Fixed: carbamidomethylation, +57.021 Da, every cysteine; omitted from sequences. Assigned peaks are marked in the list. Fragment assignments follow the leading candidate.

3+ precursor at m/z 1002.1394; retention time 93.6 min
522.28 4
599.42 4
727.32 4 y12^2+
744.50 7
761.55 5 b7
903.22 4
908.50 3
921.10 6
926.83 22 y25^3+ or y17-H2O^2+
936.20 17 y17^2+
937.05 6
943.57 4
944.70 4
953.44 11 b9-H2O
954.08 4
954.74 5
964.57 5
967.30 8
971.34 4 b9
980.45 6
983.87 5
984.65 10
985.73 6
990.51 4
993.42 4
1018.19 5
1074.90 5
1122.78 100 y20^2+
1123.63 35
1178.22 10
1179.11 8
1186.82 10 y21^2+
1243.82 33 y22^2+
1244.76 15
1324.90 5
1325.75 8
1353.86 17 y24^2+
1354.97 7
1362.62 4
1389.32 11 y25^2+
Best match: LNAGYNQPLYGTTSAETYDHSNAFLEK
Confidence: 0.90
Could also be: none found
PTMs: none
Formula: C133H194N34O46
Intensity explained: 54%
Precursor neutral mass: 3003.396 Da
Order taken from the database: L1-N2, G4-Y5, P8-L9, G11-A15, E16-K27

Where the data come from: Sample organism: Magallana gigas. Sample conditions: material: gill mitochondria; extract: phosphoprotein-enriched mitochondrial proteins. The peptides result from digestion with trypsin. Precursor fragmentation: CID. Fragment masses are of low resolution, good to about 0.5 m/z.